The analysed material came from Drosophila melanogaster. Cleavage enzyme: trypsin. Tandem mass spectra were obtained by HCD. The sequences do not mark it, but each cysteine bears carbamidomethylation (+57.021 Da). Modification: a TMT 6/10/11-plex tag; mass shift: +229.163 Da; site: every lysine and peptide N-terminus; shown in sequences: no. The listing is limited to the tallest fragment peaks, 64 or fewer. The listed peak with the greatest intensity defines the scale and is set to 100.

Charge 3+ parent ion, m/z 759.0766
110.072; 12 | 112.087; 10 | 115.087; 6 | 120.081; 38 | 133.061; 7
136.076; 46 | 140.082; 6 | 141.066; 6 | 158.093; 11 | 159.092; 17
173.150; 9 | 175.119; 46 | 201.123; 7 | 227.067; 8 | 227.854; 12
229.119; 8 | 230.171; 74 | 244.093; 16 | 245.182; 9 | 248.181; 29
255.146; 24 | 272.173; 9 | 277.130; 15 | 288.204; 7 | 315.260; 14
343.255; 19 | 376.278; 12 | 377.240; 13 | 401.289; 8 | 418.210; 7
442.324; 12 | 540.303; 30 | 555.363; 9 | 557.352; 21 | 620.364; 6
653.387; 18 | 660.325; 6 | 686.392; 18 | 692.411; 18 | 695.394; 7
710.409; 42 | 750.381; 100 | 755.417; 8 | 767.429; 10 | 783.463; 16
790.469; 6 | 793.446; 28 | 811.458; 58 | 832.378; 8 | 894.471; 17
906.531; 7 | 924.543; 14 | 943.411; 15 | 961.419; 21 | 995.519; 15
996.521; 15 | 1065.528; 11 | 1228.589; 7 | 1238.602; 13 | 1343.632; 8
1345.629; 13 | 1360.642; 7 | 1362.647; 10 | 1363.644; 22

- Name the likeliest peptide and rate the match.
  FYLGTIIDQTSDQYLIR
ID confidence: 0.99
Not ruled out: -

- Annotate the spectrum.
  230.171 -> intact tag | 811.458 -> b5 | 175.119 -> y1 | 136.076 -> imm(Y) | 710.409 -> b4 | 120.081 -> imm(F) | 540.303 -> b2 | 793.446 -> b5-H2O | 653.387 -> b3 | 692.411 -> y5 | 894.471 -> y7 | 783.463 -> a5 | 996.521 -> y8 isotope | 995.519 -> y8 | 924.543 -> b6 | 377.240 -> b1 | 1238.602 -> y10 | 158.093 -> y1-NH3 | 112.087 -> imm(R-NH3) | 401.289 -> y3 | 288.204 -> y2 | 906.531 -> b6-H2O

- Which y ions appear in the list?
  y1, y2, y3, y5, y7, y8 and y10.

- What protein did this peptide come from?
  Polycomb protein Pcl (Pcl, Q24459), residues 366 to 382.

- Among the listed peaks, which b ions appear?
  b1, b2, b3, b4, b5 and b6.